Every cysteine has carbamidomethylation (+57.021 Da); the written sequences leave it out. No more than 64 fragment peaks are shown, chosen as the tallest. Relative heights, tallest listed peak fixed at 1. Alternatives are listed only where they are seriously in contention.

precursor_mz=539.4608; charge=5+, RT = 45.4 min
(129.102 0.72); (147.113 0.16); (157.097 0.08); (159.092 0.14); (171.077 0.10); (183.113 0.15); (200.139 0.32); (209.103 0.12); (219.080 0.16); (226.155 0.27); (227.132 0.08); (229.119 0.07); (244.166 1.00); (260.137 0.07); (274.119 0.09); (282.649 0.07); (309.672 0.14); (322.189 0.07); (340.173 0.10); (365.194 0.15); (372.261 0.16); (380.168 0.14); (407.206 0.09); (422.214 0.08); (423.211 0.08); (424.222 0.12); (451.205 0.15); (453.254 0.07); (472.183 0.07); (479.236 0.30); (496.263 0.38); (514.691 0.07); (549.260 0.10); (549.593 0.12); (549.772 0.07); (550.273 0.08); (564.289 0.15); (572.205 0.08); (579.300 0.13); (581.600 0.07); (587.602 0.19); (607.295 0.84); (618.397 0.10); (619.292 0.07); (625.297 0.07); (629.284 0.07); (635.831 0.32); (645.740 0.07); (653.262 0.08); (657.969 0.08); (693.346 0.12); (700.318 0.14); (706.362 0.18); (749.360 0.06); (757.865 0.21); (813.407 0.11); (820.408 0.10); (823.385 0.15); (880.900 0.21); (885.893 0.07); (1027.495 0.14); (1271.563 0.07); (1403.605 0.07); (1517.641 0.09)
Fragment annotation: 147.11 -> y1 +K, 244.17 -> y2 +P, 372.26 -> y3 +K, 618.40 -> y5 +FV, 635.83 -> y10²⁺, 424.22 -> y10³⁺, 693.35 -> y11²⁺ +D, 757.87 -> y12²⁺ +E, 823.39 -> y13²⁺ +M, 549.26 -> y13³⁺, 880.90 -> y14²⁺ +D, 587.60 -> y14³⁺, 625.30 -> y15³⁺ +L, 157.10 -> b1 +(+43.01)-L, 365.19 -> b3 +AH, 422.21 -> b4 +G, 479.24 -> b5 +G, 607.30 -> b6 +Q, 706.36 -> b7 +V, 820.41 -> b8 +N, 226.16 -> y2-H2O, 129.10 -> a1, 200.14 -> a2, 579.30 -> a6, 209.10 -> AH internal, 229.12 -> LD internal, 380.17 -> HGGQ internal, 549.59 -> y13³⁺+i
ID: (+43.01)-LAHGGQVNLDMEDHRDEDFVKPK
Chance of being right: 99%
Modified residues: carbamylation on the N-terminus
Formula: C114H177N35O39S
Error: +0.5 ppm
Matched intensity: 64%
Bonds covered: 16 of 22

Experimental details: Organism(s): Homo sapiens. The proteins had been digested by trypsin. Frag. method: HCD.